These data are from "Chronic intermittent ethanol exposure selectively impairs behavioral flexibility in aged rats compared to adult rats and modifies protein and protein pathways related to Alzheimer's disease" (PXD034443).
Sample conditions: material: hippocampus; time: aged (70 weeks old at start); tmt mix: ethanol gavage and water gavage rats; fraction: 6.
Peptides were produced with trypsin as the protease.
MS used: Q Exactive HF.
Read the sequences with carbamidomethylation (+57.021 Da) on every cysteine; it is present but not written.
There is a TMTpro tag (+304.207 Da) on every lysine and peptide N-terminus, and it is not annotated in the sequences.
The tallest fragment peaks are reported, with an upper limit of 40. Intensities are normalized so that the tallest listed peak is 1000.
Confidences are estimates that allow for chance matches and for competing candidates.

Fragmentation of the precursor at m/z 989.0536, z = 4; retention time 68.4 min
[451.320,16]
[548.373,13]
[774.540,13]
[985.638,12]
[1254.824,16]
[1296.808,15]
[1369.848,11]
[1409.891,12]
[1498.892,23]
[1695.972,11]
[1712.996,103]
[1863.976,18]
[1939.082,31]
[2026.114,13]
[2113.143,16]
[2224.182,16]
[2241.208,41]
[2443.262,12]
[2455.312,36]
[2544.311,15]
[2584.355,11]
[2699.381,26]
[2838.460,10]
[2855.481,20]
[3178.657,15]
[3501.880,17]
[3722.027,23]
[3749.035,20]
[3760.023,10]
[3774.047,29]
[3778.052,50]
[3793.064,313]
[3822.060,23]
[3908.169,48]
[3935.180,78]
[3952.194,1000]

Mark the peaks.
  451.320 y1
  774.540 y4
  985.638 y6
  1254.824 y8
  1296.808 b9
  1369.848 y9
  1409.891 b10
  1498.892 y10
  1695.972 b13-NH3
  1712.996 b13
  1939.082 y14
  2026.114 y15
  2113.143 y16
  2224.182 b18-NH3
  2241.208 b18
  2443.262 y19
  2455.312 b20
  2544.311 y20
  2584.355 b21
  2699.381 b22
  2838.460 b23-NH3
  2855.481 b23

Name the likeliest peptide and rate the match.
RRPTPATLVLTSDQSSPEVDEDRIPNPLLK, probability 99%